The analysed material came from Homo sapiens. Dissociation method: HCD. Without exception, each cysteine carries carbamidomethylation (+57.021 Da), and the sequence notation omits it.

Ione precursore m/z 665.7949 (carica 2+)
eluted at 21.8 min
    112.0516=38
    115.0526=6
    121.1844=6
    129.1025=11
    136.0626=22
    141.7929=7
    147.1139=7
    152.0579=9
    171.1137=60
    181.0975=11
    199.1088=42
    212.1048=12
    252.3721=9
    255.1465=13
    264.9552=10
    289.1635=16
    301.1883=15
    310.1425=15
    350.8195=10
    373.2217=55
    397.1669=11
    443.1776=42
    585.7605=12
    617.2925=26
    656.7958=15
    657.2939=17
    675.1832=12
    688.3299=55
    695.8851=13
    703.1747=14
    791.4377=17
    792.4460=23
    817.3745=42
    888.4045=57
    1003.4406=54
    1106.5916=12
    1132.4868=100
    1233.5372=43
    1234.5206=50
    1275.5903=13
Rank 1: PTEDAEAEDTPR
Estimated probability: 99%
Not ruled out: n/a
Calculated mass: 1329.5685 Da
Mass error: +5.1 ppm
Explained intensity: 65%
Bond coverage: 8 of 11
Organism: Homo sapiens
Measured neutral mass: 1329.575 Da
Residues whose order the peaks leave open: E8-D9, T10-R12
Ion assignments:
    112.0516=38 "?"
    115.0526=6 "?"
    121.1844=6 "?"
    129.1025=11 "?"
    136.0626=22 "?"
    141.7929=7 "?"
    147.1139=7 "?"
    152.0579=9 "?"
    171.1137=60 "a2+"
    181.0975=11 "b2-H2O+"
    199.1088=42 "b2+"
    212.1048=12 "?"
    252.3721=9 "?"
    255.1465=13 "y2-NH3+"
    264.9552=10 "?"
    289.1635=16 "?"
    301.1883=15 "?"
    310.1425=15 "b3-H2O+"
    350.8195=10 "?"
    373.2217=55 "y3+"
    397.1669=11 "?"
    443.1776=42 "b4+"
    585.7605=12 "?"
    617.2925=26 "y5+"
    656.7958=15 "precursor-H2O++"
    657.2939=17 "precursor-H2O++ M+1"
    675.1832=12 "?"
    688.3299=55 "y6+"
    695.8851=13 "?"
    703.1747=14 "?"
    791.4377=17 "?"
    792.4460=23 "?"
    817.3745=42 "y7+"
    888.4045=57 "y8+"
    1003.4406=54 "y9+"
    1106.5916=12 "?"
    1132.4868=100 "y10+"
    1233.5372=43 "y11+"
    1234.5206=50 "?"
    1275.5903=13 "?"